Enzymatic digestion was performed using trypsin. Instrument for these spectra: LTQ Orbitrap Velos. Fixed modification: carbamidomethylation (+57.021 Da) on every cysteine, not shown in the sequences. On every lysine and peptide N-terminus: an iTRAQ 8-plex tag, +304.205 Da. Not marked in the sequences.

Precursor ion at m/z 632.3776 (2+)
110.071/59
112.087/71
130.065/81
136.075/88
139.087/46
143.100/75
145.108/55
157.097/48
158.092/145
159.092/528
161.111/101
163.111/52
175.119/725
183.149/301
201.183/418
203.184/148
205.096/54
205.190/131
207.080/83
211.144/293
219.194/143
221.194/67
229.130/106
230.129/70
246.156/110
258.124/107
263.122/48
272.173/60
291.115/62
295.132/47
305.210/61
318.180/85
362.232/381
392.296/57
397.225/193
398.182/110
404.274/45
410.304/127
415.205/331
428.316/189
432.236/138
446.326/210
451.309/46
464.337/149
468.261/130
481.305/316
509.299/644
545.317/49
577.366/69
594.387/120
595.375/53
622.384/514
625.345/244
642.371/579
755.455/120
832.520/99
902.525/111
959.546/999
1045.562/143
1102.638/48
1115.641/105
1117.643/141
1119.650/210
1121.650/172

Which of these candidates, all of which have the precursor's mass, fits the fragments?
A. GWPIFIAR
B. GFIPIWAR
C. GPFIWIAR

B
b and y ions with a match: 4 for A, 11 for B and 5 for C.

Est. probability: 0.99
Peak assignments: y1 175.119; y2 246.156; y3 432.236; y4 545.317; y5 642.371; y6 755.455; y7 902.525; b1 362.232; b2 509.299; b3 622.384; b5 832.520; y1-NH3 158.092; y2-NH3 229.130; y3-NH3 415.205; y5-NH3 625.345; a2 481.305; a3 594.387; internal IP-CO 183.149; internal IP 211.144; internal WA-CO 230.129; internal WA 258.124; internal PIW 397.225; internal PIWA 468.261; imm. R-NH3 112.087; imm. W 159.092; cleaved tag 305.210